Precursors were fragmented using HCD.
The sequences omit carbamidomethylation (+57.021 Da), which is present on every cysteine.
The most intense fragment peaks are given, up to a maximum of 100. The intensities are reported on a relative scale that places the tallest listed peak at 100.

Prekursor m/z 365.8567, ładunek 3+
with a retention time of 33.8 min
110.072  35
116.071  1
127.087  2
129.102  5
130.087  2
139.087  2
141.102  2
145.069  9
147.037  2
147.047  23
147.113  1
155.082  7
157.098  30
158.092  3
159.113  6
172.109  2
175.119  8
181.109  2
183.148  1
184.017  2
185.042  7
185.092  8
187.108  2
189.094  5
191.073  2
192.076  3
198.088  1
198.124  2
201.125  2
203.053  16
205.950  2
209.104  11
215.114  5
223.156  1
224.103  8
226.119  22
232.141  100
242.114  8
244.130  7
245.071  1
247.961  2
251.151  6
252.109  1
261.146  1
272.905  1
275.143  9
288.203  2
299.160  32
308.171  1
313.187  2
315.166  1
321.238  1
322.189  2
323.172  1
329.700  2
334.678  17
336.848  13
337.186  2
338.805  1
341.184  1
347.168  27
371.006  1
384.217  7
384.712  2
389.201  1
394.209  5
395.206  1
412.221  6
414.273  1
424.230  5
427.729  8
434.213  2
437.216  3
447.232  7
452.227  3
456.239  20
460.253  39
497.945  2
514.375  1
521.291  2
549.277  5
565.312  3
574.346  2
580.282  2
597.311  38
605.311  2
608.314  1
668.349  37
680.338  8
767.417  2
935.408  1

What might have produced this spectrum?
SPGSVAHLDGR - very high

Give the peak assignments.
110.072 = Imm-H, 127.087 = internal PG-CO, 155.082 = internal PG, 157.098 = a2, 158.092 = y1-NH3, 159.113 = internal SV-CO, 175.119 = y1, 181.109 = internal AH-CO, 185.092 = b2, 187.108 = internal SV, 209.104 = internal AH, 215.114 = y2-NH3, 223.156 = internal HL-CO, 224.103 = b3-H2O, 226.119 = internal GSV-H2O, 232.141 = y2, 242.114 = b3, 244.130 = internal GSV, 251.151 = internal HL, 299.160 = y5²⁺, 308.171 = internal VAH, 315.166 = internal GSVA, 322.189 = internal AHL, 334.678 = y6²⁺, 336.848 = y10³⁺, 341.184 = internal PGSV, 347.168 = y3, 395.206 = internal SVAH, 412.221 = internal PGSVA, 427.729 = y8²⁺, 437.216 = internal AHLD, 447.232 = y9-H2O²⁺, 456.239 = y9²⁺, 460.253 = y4, 549.277 = internal PGSVAH, 580.282 = y5-NH3, 597.311 = y5, 668.349 = y6, 767.417 = y7